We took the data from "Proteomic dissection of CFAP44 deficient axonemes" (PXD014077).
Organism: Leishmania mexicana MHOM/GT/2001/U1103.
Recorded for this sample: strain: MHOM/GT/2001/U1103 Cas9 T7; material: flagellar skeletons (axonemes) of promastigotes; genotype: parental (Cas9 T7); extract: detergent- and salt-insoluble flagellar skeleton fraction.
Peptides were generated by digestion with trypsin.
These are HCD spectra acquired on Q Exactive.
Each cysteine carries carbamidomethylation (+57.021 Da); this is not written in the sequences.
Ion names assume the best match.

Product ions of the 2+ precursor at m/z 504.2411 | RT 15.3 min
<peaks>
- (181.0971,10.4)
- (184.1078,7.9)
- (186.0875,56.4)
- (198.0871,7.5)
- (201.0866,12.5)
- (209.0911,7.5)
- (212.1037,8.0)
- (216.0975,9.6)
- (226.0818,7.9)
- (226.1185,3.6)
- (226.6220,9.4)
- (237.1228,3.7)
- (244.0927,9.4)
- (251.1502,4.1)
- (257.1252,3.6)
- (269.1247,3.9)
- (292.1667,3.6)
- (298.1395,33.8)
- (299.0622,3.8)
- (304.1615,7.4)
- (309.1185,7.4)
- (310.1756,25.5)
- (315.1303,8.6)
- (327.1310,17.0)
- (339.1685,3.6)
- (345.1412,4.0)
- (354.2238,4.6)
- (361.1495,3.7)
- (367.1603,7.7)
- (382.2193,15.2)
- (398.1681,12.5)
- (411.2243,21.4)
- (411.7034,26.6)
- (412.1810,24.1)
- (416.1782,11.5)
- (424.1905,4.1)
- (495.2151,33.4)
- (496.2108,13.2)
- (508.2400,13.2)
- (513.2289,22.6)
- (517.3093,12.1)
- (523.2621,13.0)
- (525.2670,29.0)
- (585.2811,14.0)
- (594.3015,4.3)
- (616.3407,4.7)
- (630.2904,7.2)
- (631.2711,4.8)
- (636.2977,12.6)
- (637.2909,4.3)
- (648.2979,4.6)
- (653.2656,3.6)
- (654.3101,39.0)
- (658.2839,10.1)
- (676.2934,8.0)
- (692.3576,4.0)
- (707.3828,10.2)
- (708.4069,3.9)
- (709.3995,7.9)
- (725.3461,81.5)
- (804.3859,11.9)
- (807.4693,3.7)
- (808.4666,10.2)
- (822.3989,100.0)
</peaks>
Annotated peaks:
y2	310.1756
y3	411.2243
y4	525.2670
y5	654.3101
y6	725.3461
y7	822.3989
y7++	411.7034
b2	186.0875
y2-H2O	292.1667
y4-NH3	508.2400
y5-H2O	636.2977
y7-H2O	804.3859
int NT-H2O	198.0871
int AE	201.0866
int NT	216.0975
int EN-H2O	226.0818
int QP	226.1185
int EN	244.0927
int PAE	298.1395
int AEN	315.1303
int ENT-H2O	327.1310
int ENT	345.1412
int PAEN	412.1810
int AENT	416.1782
int PAENT	513.2289
int PAENTY	676.2934
Leading candidate: GQPAENTYK
Confidence: 0.90
PTMs: none; Calculated mass: 1006.4720 Da; Error: -4.3 ppm; Backbone bonds with an ion: 6 of 8; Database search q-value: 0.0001; Measured neutral mass: 1006.468 Da